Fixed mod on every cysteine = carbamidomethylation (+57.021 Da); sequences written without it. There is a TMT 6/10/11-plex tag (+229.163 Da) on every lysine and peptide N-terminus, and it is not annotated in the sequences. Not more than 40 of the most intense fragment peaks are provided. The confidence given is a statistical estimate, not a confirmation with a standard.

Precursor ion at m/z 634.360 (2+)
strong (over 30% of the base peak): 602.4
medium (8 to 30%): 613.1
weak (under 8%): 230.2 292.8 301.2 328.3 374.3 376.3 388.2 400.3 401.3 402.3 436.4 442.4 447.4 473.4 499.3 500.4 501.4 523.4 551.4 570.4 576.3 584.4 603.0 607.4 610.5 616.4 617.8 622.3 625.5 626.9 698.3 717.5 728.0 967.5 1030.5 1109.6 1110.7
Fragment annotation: y1 +K 376.3, y2 +P 473.4, y3 +P 570.4, b3 +ASY 551.4, b4 +M(+15.99) 698.3, p-H2O++ 625.5
Proposed peptides:
1. ASYM(+15.99)PPK 0.90
Molecular formula: C52[13C]8H96N10[15N]2O15S | Calculated monoisotopic mass: 1266.7048 Da | Matched intensity: 12% | Backbone bonds with an ion: 4 of 6 | Protein match: Mitochondrial enolase superfamily member 1 (ENOSF1, Q7L5Y1) | Residues: 404-410

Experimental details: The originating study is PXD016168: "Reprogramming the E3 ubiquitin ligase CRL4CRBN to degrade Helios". The analysed material came from Homo sapiens. Conditions of this sample: run type: fraction series; strain: Jurkat; material: cells; health: T-cell acute lymphoblastic leukemia cell line; time: 4 hours; tmt channels: vehicle (DMSO) x3, ALV1 1 µM, ALV2 1 µM; fraction: 16. The protease used was trypsin. Recorded with CID fragmentation (instrument: Orbitrap Fusion Lumos). Fragment tolerance: 0.5 m/z.